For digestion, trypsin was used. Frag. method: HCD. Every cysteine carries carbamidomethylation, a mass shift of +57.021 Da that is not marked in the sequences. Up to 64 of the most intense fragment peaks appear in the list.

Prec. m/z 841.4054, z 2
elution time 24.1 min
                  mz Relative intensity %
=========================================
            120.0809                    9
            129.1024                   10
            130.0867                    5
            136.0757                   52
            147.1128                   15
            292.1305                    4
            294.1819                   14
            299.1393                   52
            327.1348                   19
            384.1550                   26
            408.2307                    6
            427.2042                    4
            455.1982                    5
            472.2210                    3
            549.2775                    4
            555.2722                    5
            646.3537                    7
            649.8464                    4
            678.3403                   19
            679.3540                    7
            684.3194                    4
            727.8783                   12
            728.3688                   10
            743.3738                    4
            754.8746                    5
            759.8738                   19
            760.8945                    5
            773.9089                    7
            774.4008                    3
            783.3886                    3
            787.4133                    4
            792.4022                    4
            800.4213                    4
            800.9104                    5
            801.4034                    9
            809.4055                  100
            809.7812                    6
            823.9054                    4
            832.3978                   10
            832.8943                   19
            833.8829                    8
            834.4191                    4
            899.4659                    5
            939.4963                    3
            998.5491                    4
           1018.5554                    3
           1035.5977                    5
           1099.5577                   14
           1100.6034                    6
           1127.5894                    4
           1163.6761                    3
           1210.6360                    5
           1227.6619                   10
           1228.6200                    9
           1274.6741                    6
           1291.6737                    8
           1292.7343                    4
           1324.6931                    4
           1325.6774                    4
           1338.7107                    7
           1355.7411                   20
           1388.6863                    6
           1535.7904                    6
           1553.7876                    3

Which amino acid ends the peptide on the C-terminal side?
It is lysine (K).

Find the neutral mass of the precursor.
It comes to 1680.796 Da, via (m/z − 1.00728) × 2.

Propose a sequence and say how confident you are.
{"YYGAQTVRSTM[Oxidation]NFK": "99%"}

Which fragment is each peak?
- 809.4055: p-CH4SO++
- 299.1393: a2
- 136.0757: immonium Y
- 384.1550: b3
- 678.3403: y12++
- 327.1348: b2
- 759.8738: y13++
- 832.8943: p-NH3++
- 147.1128: y1
- 294.1819: y2
- 1099.5577: y9
- 727.8783: y13-CH4SO++
- 129.1024: y1-H2O
- 832.3978: p-H2O++
- 120.0809: immonium F
- 1291.6737: y12-CH4SO
- 408.2307: y3
- 130.0867: y1-NH3
- 455.1982: b4
- 555.2722: b10-H2O++
- 292.1305: internal-YGA

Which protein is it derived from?
Fumarate hydratase, mitochondrial (FH, P07954), residues 67 to 80.

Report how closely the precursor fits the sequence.
Calculation gives m/z 841.4038, hence an error of +1.9 ppm.

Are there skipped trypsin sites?
The peptide has 1, after R8.

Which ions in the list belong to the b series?
b2, b3 and b4.